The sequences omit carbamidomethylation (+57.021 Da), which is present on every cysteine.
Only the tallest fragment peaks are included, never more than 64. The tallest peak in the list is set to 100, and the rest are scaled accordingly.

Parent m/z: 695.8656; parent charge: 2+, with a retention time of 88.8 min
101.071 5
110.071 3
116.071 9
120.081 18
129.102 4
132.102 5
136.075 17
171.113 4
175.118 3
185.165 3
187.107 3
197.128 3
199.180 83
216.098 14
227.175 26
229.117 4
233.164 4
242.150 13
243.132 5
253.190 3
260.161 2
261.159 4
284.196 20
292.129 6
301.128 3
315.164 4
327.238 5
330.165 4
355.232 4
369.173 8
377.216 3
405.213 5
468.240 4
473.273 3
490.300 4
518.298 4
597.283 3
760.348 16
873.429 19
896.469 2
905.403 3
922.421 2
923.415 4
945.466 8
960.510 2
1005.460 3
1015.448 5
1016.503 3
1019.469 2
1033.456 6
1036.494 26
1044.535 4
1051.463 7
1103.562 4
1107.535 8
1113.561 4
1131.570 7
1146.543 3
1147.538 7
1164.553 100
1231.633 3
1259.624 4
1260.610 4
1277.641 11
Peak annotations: 132.102: y1 +I; 260.161: y2 +Q; 597.283: y5 +E[Cation:Na]VS; 760.348: y6 +Y; 873.429: y7 +L; 1036.494: y8 +Y; 1107.535: y9 +A; 1164.553: y10 +G; 1277.641: y11 +L; 227.175: b2 +LL; 284.196: b3 +G; 355.232: b4 +A; 518.298: b5 +Y; 945.466: b8 +LYE[Cation:Na]; 1044.535: b9 +V; 1131.570: b10 +S; 1259.624: b11 +Q; 242.150: y2-H2O; 243.132: y2-NH3; 330.165: y3-NH3; 1019.469: y8-NH3; 1146.543: y10-H2O; 1147.538: y10-NH3; 1260.610: y11-NH3; 1113.561: b10-H2O; 199.180: a2; 327.238: a4; 490.300: a5; 1231.633: a11; 171.113: internal LG; 187.107: internal VS; 216.098: internal SQ; 292.129: internal GAY; 315.164: internal VSQ; 405.213: internal LGAY; 101.071: imm Q; 136.075: imm Y
Best hit: LLGAYLYEVSQI with a sodium ion in place of a proton (+21.982 Da) (unlocalised) (prob. 90%)
From protein: Peptidase M20 dimerisation domain-containing protein (A0A7M7HCK2); Organism: Nasonia vitripennis; Measured neutral mass: 1389.717 Da

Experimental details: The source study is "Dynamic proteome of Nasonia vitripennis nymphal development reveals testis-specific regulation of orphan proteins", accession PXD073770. The biological material was derived from Nasonia vitripennis. Enzyme: trypsin. Mass spectrometer: Q Exactive HF.